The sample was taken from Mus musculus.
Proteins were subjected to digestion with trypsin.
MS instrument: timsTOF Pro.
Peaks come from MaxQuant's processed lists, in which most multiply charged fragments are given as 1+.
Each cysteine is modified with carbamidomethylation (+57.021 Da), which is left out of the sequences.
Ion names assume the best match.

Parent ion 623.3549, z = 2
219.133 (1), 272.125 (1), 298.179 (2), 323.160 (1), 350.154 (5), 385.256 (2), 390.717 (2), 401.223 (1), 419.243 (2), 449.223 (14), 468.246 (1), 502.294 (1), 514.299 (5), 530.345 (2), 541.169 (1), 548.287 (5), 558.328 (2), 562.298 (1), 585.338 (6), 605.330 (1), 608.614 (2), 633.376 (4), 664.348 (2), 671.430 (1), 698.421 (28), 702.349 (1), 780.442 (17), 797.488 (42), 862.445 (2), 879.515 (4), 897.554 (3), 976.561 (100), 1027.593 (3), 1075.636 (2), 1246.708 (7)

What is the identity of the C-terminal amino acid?
R, arginine.

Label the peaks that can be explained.
- 350.154: b3
- 385.256: y3
- 401.223: AMVV internal
- 449.223: b4
- 514.299: y4
- 548.287: b5
- 585.338: y5
- 698.421: y6
- 797.488: y7
- 1027.593: y9

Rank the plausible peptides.
FAMVVIAEPLR
Match probability: 99%

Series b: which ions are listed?
b3, b4 and b5.